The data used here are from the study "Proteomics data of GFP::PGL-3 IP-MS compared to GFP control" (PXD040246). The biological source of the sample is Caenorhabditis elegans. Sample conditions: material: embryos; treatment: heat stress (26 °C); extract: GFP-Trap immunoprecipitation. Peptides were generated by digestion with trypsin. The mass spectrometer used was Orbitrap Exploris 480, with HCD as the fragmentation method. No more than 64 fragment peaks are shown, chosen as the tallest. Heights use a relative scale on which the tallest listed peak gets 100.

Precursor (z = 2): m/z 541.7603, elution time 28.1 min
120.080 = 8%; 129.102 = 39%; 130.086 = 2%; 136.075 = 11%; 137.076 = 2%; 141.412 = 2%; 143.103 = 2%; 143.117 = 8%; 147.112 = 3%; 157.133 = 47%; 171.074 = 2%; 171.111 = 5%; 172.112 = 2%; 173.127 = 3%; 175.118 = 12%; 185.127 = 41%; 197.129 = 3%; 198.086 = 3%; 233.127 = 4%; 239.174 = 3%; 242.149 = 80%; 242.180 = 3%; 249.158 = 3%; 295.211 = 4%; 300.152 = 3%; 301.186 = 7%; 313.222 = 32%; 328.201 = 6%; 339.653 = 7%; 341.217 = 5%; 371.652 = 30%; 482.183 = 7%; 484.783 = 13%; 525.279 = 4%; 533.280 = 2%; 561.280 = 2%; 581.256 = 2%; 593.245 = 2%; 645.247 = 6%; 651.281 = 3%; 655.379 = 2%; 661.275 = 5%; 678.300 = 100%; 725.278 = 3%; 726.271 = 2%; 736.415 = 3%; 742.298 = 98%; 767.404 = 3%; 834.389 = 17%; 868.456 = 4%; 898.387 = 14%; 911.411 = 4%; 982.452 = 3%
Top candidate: ALGVPYC(+57.02)M(+15.99)R, 0.99
Formula: C46H75N13O13S2
Calculated monoisotopic mass: 1081.5049 Da
Precursor error: +1.1 ppm
Intensity explained: 77%
Bond coverage: 6 of 8
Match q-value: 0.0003
Protein match: Chondroitin proteoglycan 4 domain-containing protein (CELE_F18A1.7, Q19536)
Residues: 49-57
Organism: Caenorhabditis elegans
Precursor neutral mass: 1081.506 Da
Residues whose order the peaks leave open: A1-L2, C7-M8
What each peak is: y5-CH4SO (678.30), y5 (742.30), b3 (242.15), a2 (157.13), b2 (185.13), a4 (313.22), y5^2 (371.65), y7-CH4SO (834.39), y7 (898.39), y1 (175.12), immonium Y (136.08), int. LG-CO (143.12), y3 (482.18), y5-CH4SO^2 (339.65), y4 (645.25), b4 (341.22), int. LG (171.11), y5-NH3 (725.28), int. VP (197.13)